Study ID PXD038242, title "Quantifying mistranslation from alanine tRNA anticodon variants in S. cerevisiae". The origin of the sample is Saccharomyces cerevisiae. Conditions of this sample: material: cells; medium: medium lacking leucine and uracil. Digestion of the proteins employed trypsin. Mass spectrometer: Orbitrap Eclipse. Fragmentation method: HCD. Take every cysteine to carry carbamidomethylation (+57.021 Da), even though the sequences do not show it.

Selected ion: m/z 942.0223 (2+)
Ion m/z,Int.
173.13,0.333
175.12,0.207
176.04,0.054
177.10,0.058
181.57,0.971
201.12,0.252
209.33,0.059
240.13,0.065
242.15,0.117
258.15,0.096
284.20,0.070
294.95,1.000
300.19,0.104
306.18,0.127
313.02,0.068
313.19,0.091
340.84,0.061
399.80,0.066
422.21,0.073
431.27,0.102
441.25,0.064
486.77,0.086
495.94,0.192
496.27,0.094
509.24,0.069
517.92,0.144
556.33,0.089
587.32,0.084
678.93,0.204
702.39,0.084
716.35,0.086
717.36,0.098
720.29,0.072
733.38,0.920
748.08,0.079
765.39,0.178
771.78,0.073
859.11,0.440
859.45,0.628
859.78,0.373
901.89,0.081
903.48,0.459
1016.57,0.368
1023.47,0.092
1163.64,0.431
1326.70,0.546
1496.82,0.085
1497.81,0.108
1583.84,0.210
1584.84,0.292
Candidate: SLVSK[+42.0106]YFLK[+42.0106]PFWQR
Confidence: strong
Formula: C93H135N21O21 | Monoisotopic mass: 1882.0141 Da | Bonds covered: 9 of 13 | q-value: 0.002 | Species: Saccharomyces cerevisiae | Residues whose order the peaks leave open: S1-L2, P10-Q13
Fragment ions: 175.12 (y1) | 733.38 (y5) | 903.48 (y6) | 1016.57 (y7) | 1163.64 (y8) | 1326.70 (y9) | 1496.82 (y10) | 1583.84 (y11) | 201.12 (b2) | 300.19 (b3) | 716.35 (y5-NH3) | 702.39 (b6-H2O) | 173.13 (a2) | 431.27 (int FLK[+42.0106]) | 1497.81 (y10+i) | 1584.84 (y11+i)